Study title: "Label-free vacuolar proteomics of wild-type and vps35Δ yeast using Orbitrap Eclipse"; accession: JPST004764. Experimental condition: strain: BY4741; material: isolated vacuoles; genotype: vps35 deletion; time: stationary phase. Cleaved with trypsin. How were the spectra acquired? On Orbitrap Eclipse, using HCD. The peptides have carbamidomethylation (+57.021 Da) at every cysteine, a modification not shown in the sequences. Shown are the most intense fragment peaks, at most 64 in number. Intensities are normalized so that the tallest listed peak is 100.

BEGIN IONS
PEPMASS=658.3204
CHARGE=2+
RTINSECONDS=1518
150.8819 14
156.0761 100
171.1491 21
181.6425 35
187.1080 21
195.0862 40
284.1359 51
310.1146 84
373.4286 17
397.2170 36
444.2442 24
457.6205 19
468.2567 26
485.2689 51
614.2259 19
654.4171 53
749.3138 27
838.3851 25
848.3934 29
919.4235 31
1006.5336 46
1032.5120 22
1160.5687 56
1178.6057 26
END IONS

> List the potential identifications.
HGDPDNIVALGAH
Conf.: 0.99

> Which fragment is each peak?
y1: 156.0761
b2: 195.0862
y3: 284.1359
b3: 310.1146
y4: 397.2170
y5: 468.2567
b7: 749.3138
b8: 848.3934
b9: 919.4235
y10: 1006.5336
b10: 1032.5120
b12: 1160.5687

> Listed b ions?
b2, b3, b7, b8, b9, b10 and b12.

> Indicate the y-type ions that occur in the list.
y1, y3, y4, y5 and y10.